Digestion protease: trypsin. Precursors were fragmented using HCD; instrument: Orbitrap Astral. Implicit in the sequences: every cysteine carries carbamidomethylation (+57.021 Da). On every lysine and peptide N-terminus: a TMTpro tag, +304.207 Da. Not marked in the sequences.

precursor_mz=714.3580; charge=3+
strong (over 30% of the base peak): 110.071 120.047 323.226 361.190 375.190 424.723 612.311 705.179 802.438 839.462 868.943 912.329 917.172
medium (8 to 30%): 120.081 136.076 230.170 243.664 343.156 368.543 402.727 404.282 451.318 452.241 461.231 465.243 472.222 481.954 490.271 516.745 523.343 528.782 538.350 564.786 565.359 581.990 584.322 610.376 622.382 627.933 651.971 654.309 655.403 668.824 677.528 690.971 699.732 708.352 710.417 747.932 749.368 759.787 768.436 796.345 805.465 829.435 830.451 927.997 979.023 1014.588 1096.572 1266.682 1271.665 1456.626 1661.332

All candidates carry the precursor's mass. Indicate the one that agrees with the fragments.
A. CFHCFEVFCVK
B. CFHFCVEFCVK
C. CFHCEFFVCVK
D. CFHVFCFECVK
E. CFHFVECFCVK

(D)
Match counts for b and y ions: 7 for A, 7 for B, 7 for C, 9 for D and 7 for E.

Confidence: 0.99
Identified fragments: {"110.071": "immonium H", "120.081": "immonium F", "375.190": "b3++", "424.723": "b4++", "451.318": "y1+", "465.243": "b1+", "584.322": "a2+", "612.311": "b2+", "708.352": "precursor-H2O+++", "710.417": "y3+", "749.368": "b3+", "796.345": "b9++", "839.462": "y4+"}